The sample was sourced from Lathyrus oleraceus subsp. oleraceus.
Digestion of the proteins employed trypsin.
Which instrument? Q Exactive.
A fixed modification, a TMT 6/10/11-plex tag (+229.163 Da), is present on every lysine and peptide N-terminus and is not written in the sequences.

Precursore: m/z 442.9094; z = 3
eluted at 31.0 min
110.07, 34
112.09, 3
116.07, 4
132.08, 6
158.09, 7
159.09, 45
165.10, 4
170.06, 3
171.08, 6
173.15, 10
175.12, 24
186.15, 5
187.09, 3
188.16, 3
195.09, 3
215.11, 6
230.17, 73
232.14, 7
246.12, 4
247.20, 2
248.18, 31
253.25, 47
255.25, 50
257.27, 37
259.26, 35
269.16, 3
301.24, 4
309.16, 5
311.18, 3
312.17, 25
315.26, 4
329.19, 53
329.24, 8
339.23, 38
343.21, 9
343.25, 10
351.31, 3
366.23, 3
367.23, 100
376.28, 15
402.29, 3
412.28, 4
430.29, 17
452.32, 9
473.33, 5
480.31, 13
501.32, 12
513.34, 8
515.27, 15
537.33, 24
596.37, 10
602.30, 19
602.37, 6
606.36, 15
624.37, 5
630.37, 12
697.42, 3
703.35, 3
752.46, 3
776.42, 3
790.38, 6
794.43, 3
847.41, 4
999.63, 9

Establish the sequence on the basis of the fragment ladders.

From precursor m/z 442.9094 and charge 3+, the neutral mass comes to 1325.706 Da.

Here is the y series, read from the C-terminus and starting from water plus a proton (19.018):
y1 175.12: +156.10 = R
y2 232.14: +57.02 = G
y3 329.19: +97.05 = P
y4 515.27: +186.08 = W
y5 602.30: +87.03 = S
y6 703.35: +101.05 = T
y7 790.38: +87.03 = S
y8 847.41: +57.03 = G
MH+ - last y ion: 479.30 = possibly H + L/I, after taking off the terminal +229.16

b ladder, starting at 1.007 for a proton, read from the N-terminus:
b1 367.23: +366.22 = H with the terminal +229.16
b2 480.31: +113.08 = L/I
b3 537.33: +57.02 = G
b4 624.37: +87.04 = S

Match = HIGSTSWPGR, mass (calc.) = 1325.704 Da. The mass differences alone cannot distinguish L from I.

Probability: 0.99
Ion assignments:
110.07: imm. H
112.09: imm. R-17
158.09: y1-17
159.09: imm. W
165.10: y3^2+
175.12: y1
215.11: y2-17
230.17: intact tag
232.14: y2
311.18: y3-18
312.17: y3-17
329.19: y3
339.23: a1
367.23: b1
452.32: a2
480.31: b2
515.27: y4
537.33: b3
596.37: a4
602.30: y5
606.36: b4-18
624.37: b4
703.35: y6
790.38: y7
794.43: b6-18
847.41: y8